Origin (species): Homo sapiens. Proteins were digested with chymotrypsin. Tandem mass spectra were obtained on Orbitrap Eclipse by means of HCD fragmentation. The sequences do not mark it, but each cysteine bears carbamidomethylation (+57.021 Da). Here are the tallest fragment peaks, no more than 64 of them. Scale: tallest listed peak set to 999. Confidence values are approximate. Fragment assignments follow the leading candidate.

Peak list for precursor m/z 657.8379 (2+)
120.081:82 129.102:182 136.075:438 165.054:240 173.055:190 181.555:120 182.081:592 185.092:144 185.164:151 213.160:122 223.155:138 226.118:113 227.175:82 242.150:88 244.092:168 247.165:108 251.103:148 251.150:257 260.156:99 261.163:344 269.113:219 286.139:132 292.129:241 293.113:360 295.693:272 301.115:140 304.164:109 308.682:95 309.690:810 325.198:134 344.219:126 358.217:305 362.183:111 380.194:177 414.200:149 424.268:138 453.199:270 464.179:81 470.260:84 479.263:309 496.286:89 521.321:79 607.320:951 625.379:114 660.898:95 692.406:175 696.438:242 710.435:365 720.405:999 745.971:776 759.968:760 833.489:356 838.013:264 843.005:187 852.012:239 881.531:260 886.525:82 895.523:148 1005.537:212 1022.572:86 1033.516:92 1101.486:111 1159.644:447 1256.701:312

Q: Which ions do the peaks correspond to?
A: 182.08 is y1 +Y, 251.15 is b2 +HI, 380.19 is b3 +E, 479.26 is b4 +V, 607.32 is b5 +Q, 304.16 is b5++, 720.41 is b6 +I, 833.49 is b7 +L, 1005.54 is b9 +GD, 292.13 is y2-H2O, 293.11 is y2-NH3, 464.18 is y4-H2O, 362.18 is b3-H2O, 223.16 is a2, 692.41 is a6, 286.14 is internal LGD, 301.12 is internal GDQ, 414.20 is internal LGDQ, 470.26 is internal IEVQ, 136.08 is immonium Y

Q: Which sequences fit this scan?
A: HIEVQILGDQY (near certain, 99%)

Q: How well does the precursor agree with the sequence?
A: The mass error is -0.2 ppm, as the calculated m/z is 657.8381.

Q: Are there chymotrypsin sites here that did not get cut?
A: 1 altogether: after L7.

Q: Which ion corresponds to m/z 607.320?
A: m/z 607.320 is assigned as b5, that is, the first 5 residues (HIEVQ), charge 1+.